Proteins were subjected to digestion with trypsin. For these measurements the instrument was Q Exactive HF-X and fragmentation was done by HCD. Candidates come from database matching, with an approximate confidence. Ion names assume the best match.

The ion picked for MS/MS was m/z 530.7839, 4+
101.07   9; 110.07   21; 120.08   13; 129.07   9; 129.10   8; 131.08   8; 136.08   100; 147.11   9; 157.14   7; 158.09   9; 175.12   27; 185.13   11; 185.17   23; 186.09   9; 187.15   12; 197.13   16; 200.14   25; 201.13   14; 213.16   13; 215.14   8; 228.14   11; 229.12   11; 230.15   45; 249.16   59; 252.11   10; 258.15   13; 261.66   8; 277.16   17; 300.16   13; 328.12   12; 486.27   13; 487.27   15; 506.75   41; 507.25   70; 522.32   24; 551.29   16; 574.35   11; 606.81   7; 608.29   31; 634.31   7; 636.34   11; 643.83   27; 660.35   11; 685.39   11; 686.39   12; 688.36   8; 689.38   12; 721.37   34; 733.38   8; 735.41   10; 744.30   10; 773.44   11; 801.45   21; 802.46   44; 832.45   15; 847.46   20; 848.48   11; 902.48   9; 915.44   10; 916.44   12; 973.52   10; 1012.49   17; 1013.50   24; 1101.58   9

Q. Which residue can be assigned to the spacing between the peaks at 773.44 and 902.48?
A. It works out to 129.04, which fits glutamate (E) (residue mass 129.04).

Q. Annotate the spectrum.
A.
175.12	y(1)
660.35	y(5)
773.44	y(6)
902.48	y(7)
973.52	y(8)
1101.58	y(10)
551.29	y(10)(2+)
643.83	y(12)(2+)
252.11	b(2)
608.29	b(5)
721.37	b(6)
158.09	y(1)-NH3
606.81	y(11)-NH3(2+)
101.07	immonium Q
110.07	immonium H

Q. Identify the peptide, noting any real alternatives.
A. NHIENIIGQGAAELDQNKR (confidence 99%)

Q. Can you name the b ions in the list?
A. b2, b5 and b6.

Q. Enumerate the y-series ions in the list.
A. y1, y5, y6, y7, y8, y10 and y12.